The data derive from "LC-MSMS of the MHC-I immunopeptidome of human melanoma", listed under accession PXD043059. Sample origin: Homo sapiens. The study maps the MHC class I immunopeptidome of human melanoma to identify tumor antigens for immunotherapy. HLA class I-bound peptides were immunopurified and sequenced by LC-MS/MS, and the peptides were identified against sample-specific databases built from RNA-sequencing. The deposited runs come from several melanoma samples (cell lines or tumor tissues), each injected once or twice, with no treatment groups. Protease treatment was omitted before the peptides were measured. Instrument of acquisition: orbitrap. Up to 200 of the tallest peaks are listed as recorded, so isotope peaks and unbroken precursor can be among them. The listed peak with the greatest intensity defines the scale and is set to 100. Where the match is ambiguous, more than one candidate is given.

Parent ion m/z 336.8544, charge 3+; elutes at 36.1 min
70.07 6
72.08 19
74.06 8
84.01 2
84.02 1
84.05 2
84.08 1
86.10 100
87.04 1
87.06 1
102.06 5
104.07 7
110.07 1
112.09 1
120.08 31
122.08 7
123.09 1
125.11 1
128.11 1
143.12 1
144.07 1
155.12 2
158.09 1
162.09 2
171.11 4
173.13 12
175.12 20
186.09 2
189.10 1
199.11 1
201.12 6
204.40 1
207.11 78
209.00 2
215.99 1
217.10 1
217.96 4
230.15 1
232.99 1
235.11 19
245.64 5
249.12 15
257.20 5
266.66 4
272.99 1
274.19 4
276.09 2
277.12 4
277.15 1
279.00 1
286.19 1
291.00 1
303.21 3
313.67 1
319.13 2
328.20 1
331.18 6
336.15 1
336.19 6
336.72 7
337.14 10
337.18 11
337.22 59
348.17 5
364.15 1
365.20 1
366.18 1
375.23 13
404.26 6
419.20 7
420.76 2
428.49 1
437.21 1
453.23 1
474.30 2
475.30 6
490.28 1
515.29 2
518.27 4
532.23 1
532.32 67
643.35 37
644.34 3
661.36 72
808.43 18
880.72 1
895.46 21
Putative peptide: LSFEGATKR, probability 0.99
Chemical formula: C44H73N13O14 | Explained intensity: 71% | Bonds covered: 8 of 8 | Organism: Homo sapiens | Neutral mass: 1007.541 Da
Fragment ions: imm(T) = 74.06, imm(E-H2O) = 84.05, imm(K-NH3) = 84.08, imm(L/I) = 86.10, imm(E) = 102.06, imm(R-NH3) = 112.09, imm(F) = 120.08, y1-NH3 = 158.09, a2 = 173.13, y1 = 175.12, b2 = 201.12, int SF-CO = 207.11, int SF-H2O = 217.10, int TK = 230.15, int SF = 235.11, int FE-CO = 249.12, y5++ = 266.66, int FE = 277.12, y2-NH3 = 286.19, y2 = 303.21, y6++ = 331.18, int SFE = 364.15, y3 = 404.26, y4 = 475.30, y5-NH3 = 515.29, y5 = 532.32, y6-H2O = 643.35, y6-NH3 = 644.34, y6 = 661.36, y7 = 808.43, y8 = 895.46
Likely co-fragmented peptide: EVHAVVTVR/3 at m/z 337.20, with y2 = 274.19, b3 = 366.18, y3 = 375.23, b4 = 437.21, y4 = 474.30